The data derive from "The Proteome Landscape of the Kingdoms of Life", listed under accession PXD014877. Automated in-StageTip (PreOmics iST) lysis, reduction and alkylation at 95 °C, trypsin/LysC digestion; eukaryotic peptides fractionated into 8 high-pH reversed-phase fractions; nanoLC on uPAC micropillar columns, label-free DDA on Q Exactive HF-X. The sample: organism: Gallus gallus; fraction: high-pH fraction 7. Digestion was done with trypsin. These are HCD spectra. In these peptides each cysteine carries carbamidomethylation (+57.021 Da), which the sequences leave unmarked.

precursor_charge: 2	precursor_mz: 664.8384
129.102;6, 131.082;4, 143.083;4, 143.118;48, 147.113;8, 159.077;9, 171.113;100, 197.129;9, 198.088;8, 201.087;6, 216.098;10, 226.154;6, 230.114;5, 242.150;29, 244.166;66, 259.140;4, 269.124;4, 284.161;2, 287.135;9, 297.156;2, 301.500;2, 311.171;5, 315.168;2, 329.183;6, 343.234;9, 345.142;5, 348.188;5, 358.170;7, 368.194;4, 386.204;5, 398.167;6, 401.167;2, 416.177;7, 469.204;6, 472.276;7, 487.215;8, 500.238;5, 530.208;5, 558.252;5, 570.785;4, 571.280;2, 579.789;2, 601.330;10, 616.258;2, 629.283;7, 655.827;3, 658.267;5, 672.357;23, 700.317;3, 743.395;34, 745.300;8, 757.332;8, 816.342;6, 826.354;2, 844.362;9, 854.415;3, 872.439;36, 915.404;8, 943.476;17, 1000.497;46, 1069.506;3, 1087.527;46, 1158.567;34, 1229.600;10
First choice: VAASGAEAAEEVPK
Estimated probability: 0.99
Modifications: none
Calculated mass: 1327.6620 Da
From protein: High mobility group nucleosome binding domain 1 (HMGN1, A0A8V0YDY2)
Protein positions: 103-116
Species: Gallus gallus
Measured neutral mass: 1327.662 Da
Order not shown by the fragments: A9-E10
Annotated peaks:
mz,ion
147.113,y1
244.166,y2
343.234,y3
472.276,y4
672.357,y6
743.395,y7
872.439,y8
943.476,y9
1000.497,y10
1087.527,y11
1158.567,y12
579.789,y12++
1229.600,y13
171.113,b2
242.150,b3
329.183,b4
386.204,b5
129.102,y1-H2O
226.154,y2-H2O
570.785,y12-H2O++
571.280,y12-NH3++
311.171,b4-H2O
368.194,b5-H2O
143.118,a2
131.082,internal-AS-CO
143.083,internal-AA
159.077,internal-AS
197.129,internal-VP
198.088,internal-ASG-H2O
201.087,internal-AE
216.098,internal-ASG
230.114,internal-AAS
287.135,internal-AASG
345.142,internal-SGAE
401.167,internal-EAAE